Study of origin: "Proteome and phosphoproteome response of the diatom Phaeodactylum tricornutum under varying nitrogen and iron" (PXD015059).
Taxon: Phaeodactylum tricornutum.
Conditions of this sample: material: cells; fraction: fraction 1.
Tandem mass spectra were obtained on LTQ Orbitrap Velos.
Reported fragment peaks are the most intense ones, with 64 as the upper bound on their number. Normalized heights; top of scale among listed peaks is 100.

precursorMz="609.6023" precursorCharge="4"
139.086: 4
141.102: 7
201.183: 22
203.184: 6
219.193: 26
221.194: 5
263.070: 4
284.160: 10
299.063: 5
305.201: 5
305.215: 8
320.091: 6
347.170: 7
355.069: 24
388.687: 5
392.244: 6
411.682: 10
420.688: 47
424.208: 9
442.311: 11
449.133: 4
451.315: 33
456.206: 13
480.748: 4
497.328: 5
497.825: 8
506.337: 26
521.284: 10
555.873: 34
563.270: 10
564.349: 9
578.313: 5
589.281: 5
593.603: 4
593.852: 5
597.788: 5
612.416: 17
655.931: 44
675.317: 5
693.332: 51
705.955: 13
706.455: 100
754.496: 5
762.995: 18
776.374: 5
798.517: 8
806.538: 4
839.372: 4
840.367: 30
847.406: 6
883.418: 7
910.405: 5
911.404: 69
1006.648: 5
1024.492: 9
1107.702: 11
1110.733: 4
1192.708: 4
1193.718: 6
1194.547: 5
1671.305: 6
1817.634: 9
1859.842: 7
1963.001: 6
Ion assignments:
internal-DM[+15.9949]	263.07
intact tag	305.22
internal-GDM[+15.9949]	320.09
b1	392.24
y2^2	442.31
internal-EGDM[+15.9949]	449.13
y1	451.32
y3-NH3^2	497.83
y3^2	506.34
b2	521.28
y4^2	555.87
precursor-CH4SO^4	593.60
precursor-CH4SO^4 iso1	593.85
y5^2	612.42
y6^2	655.93
b4-H2O	675.32
b4	693.33
y7^2	706.46
y8^2	763.00
b5-CH4SO	776.37
y9^2	798.52
b5	840.37
b6-CH4SO	847.41
a6	883.42
b6	911.40
b7	1024.49
y4	1110.73
b9-H2O	1194.55
Best hit: [+304.2054]-SEGDM[+15.9949]ALTSLVQK[+304.2054]K[+304.2054] - 0.99
Modified residues: an iTRAQ 8-plex tag on the N-terminus, oxidation on M5, an iTRAQ 8-plex tag on K13 and an iTRAQ 8-plex tag on K14
Calculated monoisotopic mass: 2434.3869 Da
Explained intensity: 62%
Cleavages seen: 12 of 13
Precursor neutral mass: 2434.380 Da
Order not shown by the fragments: G3-D4